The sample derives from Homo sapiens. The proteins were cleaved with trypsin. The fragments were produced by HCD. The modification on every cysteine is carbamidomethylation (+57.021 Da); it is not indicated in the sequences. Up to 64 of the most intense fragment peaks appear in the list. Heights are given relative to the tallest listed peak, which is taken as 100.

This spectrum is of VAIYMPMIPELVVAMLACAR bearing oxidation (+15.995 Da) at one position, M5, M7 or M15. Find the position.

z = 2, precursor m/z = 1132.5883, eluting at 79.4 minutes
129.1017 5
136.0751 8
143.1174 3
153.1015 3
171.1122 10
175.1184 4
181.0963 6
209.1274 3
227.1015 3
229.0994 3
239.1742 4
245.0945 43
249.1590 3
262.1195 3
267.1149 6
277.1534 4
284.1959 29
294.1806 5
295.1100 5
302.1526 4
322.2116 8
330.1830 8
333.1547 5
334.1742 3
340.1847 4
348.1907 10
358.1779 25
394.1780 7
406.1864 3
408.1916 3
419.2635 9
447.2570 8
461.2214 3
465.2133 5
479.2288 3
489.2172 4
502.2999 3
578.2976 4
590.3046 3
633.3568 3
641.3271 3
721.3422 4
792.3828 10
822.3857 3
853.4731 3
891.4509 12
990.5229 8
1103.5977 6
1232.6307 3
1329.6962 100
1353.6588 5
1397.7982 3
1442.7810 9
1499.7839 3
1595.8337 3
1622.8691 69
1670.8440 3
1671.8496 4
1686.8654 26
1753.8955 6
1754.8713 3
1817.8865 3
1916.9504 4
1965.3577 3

M7 is the site: VAIYMPM[Oxidation]IPELVVAMLACAR. A modification at M7 accounts for b5 at 578.2976 and y15 at 1686.8654, whereas one at M5 does not. Modification at M7 explains y7 at 792.3828, y8 at 891.4509 and y12 at 1329.6962; modification at M15 does not.

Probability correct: 99%
Ion assignments:
175.1184 y1
406.1864 y3
590.3046 y5
721.3422 y6
792.3828 y7
891.4509 y8
990.5229 y9
1103.5977 y10
1329.6962 y12
1442.7810 y13
1686.8654 y15
171.1122 b2
284.1959 b3
447.2570 b4
578.2976 b5
822.3857 b7
1622.8691 y15-CH4SO
153.1015 b2-H2O
143.1174 a2
419.2635 a4
227.1015 internal-PE
229.0994 internal-MP
245.0945 internal-PM[Oxidation]
249.1590 internal-IY-CO
267.1149 internal-YM-CO
277.1534 internal-IY
295.1100 internal-YM
302.1526 internal-VAM
340.1847 internal-IPE
348.1907 internal-AIY
358.1779 internal-PM[Oxidation]I
408.1916 internal-IYM
479.2288 internal-AIYM
489.2172 internal-MPM[Oxidation]I
136.0751 imm Y